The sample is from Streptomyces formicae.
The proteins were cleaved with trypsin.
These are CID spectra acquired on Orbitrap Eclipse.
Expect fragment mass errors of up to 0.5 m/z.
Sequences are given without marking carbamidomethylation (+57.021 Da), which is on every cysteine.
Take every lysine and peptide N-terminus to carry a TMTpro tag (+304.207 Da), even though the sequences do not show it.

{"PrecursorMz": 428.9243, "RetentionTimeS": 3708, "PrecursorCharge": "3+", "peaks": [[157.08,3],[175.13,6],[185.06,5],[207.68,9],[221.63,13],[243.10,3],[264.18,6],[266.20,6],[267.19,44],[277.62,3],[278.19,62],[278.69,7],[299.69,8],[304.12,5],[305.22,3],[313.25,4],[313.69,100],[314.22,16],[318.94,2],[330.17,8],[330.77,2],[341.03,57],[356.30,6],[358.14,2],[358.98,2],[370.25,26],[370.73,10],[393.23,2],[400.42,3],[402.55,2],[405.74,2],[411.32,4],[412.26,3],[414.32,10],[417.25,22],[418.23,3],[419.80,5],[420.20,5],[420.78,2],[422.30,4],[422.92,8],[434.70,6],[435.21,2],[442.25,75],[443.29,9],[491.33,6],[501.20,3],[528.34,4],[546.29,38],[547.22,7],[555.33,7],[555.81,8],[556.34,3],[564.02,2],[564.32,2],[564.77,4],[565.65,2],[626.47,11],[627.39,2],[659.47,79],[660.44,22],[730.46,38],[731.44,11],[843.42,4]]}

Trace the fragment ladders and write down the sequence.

Precursor m/z = 428.9243, charge = 3+, neutral mass = 1283.751 Da.

From a start of water plus a proton (19.018), the y ions read from the C-terminal end:
y1 175.13: +156.11 = R
y2 304.12: +128.99 = E
y3 417.25: +113.13 = L/I
y4 546.29: +129.04 = E
y5 659.47: +113.18 = L/I
y6 730.46: +70.99 = A
From the last y ion to the intact peptide (MH+): 554.30 = possibly H + L/I, or S + Y, after taking off the terminal +304.21 (order not shown)

Series: b; read from: N-terminus; start: a proton (1.007):
b1 442.25: +441.24 = H with the terminal +304.21
b2 555.33: +113.08 = L/I
b3 626.47: +71.14 = A

Spectrum assigned to HLALELER (calc. 1283.752 Da). The steps do not tell L from I, so the letters chosen there are not shown by the ladders.

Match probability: 0.99
Explained peaks: 175.13 -> y1, 304.12 -> y2, 417.25 -> y3, 546.29 -> y4, 659.47 -> y5, 330.17 -> y5^2+, 730.46 -> y6, 422.30 -> y7^2+, 442.25 -> b1, 221.63 -> b1^2+, 555.33 -> b2, 278.19 -> b2^2+, 626.47 -> b3, 313.69 -> b3^2+, 370.25 -> b4^2+, 491.33 -> b6^2+, 555.81 -> b7^2+, 528.34 -> y4-H2O, 414.32 -> a1, 418.23 -> y3 13C, 443.29 -> b1 13C, 547.22 -> y4 13C, 627.39 -> b3 13C, 660.44 -> y5 13C, 731.44 -> y6 13C